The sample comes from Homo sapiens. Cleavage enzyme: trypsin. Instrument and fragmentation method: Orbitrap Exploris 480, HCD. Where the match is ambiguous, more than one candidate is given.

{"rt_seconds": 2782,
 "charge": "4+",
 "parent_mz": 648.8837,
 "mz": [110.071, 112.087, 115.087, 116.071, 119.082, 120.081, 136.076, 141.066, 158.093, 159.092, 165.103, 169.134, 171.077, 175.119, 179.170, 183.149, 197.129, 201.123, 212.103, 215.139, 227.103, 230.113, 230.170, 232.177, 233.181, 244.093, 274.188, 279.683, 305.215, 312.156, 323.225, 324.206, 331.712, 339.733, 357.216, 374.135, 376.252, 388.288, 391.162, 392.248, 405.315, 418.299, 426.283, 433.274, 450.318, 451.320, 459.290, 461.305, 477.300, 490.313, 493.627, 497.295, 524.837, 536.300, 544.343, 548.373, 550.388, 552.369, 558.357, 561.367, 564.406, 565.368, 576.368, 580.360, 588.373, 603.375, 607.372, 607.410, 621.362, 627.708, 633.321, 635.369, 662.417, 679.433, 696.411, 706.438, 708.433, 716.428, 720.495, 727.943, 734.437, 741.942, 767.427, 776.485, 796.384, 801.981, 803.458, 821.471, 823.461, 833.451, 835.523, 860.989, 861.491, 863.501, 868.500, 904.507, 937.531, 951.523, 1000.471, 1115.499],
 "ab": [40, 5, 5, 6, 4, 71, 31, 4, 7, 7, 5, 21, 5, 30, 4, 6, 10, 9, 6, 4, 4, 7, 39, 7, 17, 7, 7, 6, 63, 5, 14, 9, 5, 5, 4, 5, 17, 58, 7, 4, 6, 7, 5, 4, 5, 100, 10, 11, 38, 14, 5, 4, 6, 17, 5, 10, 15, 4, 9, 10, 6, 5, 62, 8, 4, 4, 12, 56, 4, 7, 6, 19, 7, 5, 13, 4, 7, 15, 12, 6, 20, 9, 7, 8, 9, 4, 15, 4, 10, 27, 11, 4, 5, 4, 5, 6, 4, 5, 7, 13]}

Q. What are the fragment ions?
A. 451.32 y1; 550.39 y2; 607.41 y3; 720.50 y4; 835.52 y5; 376.25 b1; 477.30 b2; 576.37 b3; 734.44 b5; 821.47 b6; 741.94 b9^2; 459.29 b2-H2O; 558.36 b3-H2O; 716.43 b5-H2O; 803.46 b6-H2O; 904.51 b7-H2O; 548.37 a3; 706.44 a5; 391.16 int FQD; 662.42 int TQK[TMTpro]; 708.43 int QK[TMTpro]F; 823.46 int K[TMTpro]FQD; 120.08 Imm-F; 305.22 whole tag

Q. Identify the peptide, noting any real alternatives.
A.
1. [TMTpro]-ATVASSTQK[TMTpro]FQDLGVK[TMTpro] | confident, 99%

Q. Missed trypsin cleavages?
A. Total missed: 1 (after K9).

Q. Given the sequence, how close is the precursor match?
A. The calculated m/z equals 648.8849; accordingly, the error equals -1.8 ppm.